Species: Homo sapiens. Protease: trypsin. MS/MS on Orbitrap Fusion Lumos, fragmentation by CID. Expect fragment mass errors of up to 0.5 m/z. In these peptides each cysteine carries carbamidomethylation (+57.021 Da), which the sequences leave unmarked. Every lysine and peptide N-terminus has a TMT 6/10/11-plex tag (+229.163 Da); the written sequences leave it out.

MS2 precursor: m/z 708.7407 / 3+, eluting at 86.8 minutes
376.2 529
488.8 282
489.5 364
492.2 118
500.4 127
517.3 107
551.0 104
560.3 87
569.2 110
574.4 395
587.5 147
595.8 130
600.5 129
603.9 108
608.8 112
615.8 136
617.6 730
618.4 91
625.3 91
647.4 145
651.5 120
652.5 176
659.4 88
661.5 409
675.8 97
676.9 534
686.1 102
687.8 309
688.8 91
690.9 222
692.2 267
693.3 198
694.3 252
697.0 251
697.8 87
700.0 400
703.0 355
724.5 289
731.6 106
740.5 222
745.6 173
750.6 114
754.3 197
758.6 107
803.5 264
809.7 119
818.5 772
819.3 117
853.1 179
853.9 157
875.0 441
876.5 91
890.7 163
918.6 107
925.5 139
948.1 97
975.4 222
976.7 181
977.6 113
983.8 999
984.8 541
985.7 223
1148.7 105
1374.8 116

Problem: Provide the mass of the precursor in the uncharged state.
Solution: First m/z − 1.00728, then × 3: 2123.200 Da.

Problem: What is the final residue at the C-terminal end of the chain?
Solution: Lysine (K).

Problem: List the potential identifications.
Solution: {"KYPEGNSSWQIK": "99%"}

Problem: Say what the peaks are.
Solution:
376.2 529 y1+
488.8 282 b4++
489.5 364 y2+ or y6++
492.2 118 ?
500.4 127 ?
517.3 107 ?
551.0 104 ?
560.3 87 ?
569.2 110 ?
574.4 395 b6++
587.5 147 b1+
595.8 130 ?
600.5 129 y3-NH3+
603.9 108 ?
608.8 112 ?
615.8 136 ?
617.6 730 y3+
618.4 91 ?
625.3 91 ?
647.4 145 ?
651.5 120 ?
652.5 176 b8-H2O++
659.4 88 ?
661.5 409 b8++
675.8 97 ?
676.9 534 ?
686.1 102 ?
687.8 309 y10++
688.8 91 ?
690.9 222 ?
692.2 267 ?
693.3 198 ?
694.3 252 ?
697.0 251 ?
697.8 87 ?
700.0 400 ?
703.0 355 precursor-H2O+++
724.5 289 ?
731.6 106 ?
740.5 222 ?
745.6 173 b9-H2O++
750.6 114 b2+
754.3 197 b9++
758.6 107 ?
803.5 264 y4+
809.7 119 b10-H2O++
818.5 772 b10++
819.3 117 ?
853.1 179 ?
853.9 157 ?
875.0 441 b11++
876.5 91 ?
890.7 163 y5+
918.6 107 ?
925.5 139 ?
948.1 97 ?
975.4 222 ?
976.7 181 b4+
977.6 113 ?
983.8 999 ?
984.8 541 ?
985.7 223 ?
1148.7 105 y8+
1374.8 116 y10+

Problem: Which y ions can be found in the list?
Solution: y1, y3, y4, y5, y8 and y10.

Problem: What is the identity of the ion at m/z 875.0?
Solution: m/z 875.0 = b11++; the first 11 residues (KYPEGNSSWQI), charge 2+.